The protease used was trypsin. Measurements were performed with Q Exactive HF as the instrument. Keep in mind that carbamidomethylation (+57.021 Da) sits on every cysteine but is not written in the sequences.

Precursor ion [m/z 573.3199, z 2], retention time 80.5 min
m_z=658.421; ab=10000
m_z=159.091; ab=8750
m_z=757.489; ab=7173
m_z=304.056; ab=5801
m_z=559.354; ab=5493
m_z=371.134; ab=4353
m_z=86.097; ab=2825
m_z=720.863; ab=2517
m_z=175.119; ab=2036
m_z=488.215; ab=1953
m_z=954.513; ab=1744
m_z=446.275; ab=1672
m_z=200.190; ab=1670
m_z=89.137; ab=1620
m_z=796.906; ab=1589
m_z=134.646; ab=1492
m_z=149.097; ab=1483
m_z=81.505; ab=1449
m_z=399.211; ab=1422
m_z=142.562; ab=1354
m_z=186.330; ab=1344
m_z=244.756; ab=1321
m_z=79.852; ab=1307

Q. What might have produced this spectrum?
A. DSWVVLLGTR
Match confidence: 99%
Next best: none

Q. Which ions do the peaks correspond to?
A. 175.119: y1, 446.275: y4, 559.354: y5, 658.421: y6, 757.489: y7, 488.215: b4, 371.134: b3-H2O, 86.097: immonium L/I, 159.091: immonium W